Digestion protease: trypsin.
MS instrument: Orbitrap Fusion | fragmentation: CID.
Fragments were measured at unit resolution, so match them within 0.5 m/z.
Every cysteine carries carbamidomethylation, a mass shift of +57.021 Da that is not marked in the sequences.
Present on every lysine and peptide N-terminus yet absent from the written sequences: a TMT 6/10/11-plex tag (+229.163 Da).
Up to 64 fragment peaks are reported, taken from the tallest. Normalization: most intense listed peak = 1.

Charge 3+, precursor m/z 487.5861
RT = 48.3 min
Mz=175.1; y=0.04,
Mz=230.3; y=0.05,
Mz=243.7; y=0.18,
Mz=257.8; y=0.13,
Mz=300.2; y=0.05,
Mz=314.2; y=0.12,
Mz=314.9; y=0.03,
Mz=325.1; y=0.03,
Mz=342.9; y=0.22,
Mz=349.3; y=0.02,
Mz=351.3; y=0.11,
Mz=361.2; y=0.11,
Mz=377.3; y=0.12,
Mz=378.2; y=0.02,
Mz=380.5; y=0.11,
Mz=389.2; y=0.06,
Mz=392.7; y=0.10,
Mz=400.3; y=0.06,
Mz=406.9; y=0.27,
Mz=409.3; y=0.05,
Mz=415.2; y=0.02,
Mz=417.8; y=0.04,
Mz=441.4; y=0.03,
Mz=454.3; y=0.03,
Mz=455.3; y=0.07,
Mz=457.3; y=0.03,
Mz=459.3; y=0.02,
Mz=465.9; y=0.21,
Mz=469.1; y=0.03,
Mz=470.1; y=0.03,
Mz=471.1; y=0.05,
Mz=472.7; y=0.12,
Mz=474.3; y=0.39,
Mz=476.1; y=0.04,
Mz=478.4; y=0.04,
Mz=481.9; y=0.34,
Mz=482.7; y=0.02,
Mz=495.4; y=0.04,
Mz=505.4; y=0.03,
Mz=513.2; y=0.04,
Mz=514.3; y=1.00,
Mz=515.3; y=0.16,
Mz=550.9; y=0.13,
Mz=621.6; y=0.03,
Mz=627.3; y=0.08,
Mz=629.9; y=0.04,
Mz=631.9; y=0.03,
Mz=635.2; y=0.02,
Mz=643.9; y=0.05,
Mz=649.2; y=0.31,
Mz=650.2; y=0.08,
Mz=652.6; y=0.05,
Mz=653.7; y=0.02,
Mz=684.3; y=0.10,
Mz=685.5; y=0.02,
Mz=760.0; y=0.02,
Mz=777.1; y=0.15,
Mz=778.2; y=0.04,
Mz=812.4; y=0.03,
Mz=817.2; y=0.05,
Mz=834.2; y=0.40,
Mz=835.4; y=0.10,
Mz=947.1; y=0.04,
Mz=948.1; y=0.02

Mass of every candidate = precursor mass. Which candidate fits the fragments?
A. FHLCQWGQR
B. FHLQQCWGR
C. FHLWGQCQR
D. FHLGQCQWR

Answer: D
b and y ions with a match: 12 for A, 12 for B, 13 for C and 21 for D.

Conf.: near certain, 99%
Assigned peaks: 514.3: b2 | 834.2: y6 | 474.3: y7++ | 481.9: parent-H2O+++ | 649.2: y4 | 406.9: b5++ | 342.9: b4++ | 515.3: b2 isotope | 777.1: y5 | 257.8: b2++ | 550.9: b7++ | 377.3: b1 | 314.2: b3++ | 361.2: y2 | 835.4: y6 isotope | 684.3: b4 | 650.2: y4 isotope | 627.3: b3 | 389.2: y5++ | 643.9: b8++ | 175.1: y1 | 778.2: y5 isotope | 417.8: y6++ | 325.1: y4++ | 812.4: b5 | 685.5: b4 isotope | 378.2: b1 isotope